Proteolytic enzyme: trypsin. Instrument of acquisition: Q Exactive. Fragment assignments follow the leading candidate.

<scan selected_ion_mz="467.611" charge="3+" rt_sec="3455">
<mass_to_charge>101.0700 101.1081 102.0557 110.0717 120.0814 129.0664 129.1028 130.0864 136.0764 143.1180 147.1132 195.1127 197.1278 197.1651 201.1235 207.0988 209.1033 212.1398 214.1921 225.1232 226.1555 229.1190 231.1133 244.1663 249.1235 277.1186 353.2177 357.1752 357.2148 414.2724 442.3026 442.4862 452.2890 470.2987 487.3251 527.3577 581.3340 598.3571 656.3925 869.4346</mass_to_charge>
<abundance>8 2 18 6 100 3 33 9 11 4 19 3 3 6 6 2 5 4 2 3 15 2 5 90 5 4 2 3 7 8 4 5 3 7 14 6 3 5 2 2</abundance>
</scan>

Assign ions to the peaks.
{"imm(F)": 120.0814, "y2": 244.1663, "y1-H2O": 129.1028, "y1": 147.1132, "imm(E)": 102.0557, "y2-H2O": 226.1555, "y1-NH3": 130.0864, "y4": 414.2724, "imm(Q)": 101.0700, "b3": 357.2148, "b4": 470.2987, "internal ID-CO": 201.1235, "y5": 527.3577, "internal FE-CO": 249.1235, "b5": 598.3571, "a4": 442.3026, "internal FE": 277.1186, "b5-NH3": 581.3340, "internal DLQ": 357.1752, "b4-H2O": 452.2890, "a2": 214.1921, "internal ID": 229.1190, "a1": 101.1081}

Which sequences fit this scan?
KIDLQFELGIPK 0.99